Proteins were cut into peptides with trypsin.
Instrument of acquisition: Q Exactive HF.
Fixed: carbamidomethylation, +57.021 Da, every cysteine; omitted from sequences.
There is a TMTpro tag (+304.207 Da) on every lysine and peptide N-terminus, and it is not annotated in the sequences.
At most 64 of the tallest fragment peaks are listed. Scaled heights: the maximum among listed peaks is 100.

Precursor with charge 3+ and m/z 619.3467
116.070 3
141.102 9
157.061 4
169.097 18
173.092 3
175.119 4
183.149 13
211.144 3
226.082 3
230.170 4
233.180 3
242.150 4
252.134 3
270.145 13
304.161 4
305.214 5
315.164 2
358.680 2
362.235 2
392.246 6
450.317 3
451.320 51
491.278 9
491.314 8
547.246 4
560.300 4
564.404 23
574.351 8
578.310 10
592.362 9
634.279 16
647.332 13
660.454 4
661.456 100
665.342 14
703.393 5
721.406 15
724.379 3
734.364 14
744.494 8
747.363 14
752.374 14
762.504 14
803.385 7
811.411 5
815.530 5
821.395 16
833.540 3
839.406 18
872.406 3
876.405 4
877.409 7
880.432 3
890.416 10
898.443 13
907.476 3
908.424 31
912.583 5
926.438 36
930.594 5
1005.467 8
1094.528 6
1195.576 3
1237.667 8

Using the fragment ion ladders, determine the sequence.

Precursor: m/z 619.3467; charge: 3+; neutral mass: 1855.018 Da.

The y ladder begins at 19.018 (water plus a proton) and is read from the C-terminus:
y1 451.320: +432.302 = K(+304.21)
y2 564.404: +113.084 = L/I
y3 661.456: +97.052 = P
y4 762.504: +101.048 = T
y5 833.540: +71.036 = A
y6 930.594: +97.054 = P
Difference between MH+ and the last y ion: 925.43 = a gap (residues unknown)

b-ion ladder, read starting at the N-terminus, from a single proton (1.007):
b1 362.235: +361.228 = G with the terminal +304.21
b2 491.278: +129.043 = E
b3 578.310: +87.032 = S
b4 665.342: +87.032 = S
b5 752.374: +87.032 = S
b6 839.406: +87.032 = S
b7 926.438: +87.032 = S
b9 1094.528: +168.090 = a gap (could be A + P, in either order)
b10 1195.576: +101.048 = T
The gap from the last b ion to the whole peptide (MH+, less water) is 642.44, which corresponds to a gap (residues unknown)

Assigned peptide GESSSSSPATPIK, theoretical mass 1855.018 Da. Caveat: nothing in these steps tells L from I.

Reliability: 0.99
Annotated peaks:
- y1, 451.320
- y2, 564.404
- y3, 661.456
- y4, 762.504
- y5, 833.540
- y6, 930.594
- b1, 362.235
- b2, 491.278
- b3, 578.310
- b4, 665.342
- b5, 752.374
- b6, 839.406
- b7, 926.438
- b9, 1094.528
- b10, 1195.576
- y4-H2O, 744.494
- y5-H2O, 815.530
- y6-H2O, 912.583
- b3-H2O, 560.300
- b4-H2O, 647.332
- b5-H2O, 734.364
- b6-H2O, 821.395
- b7-H2O, 908.424
- a5, 724.379
- a6, 811.411
- a7, 898.443
- internal PA-CO, 141.102
- internal PA, 169.097
- internal AT, 173.092
- internal PI-CO, 183.149
- internal PI, 211.144
- internal PAT-H2O, 252.134
- internal PAT, 270.145
- whole tag, 305.214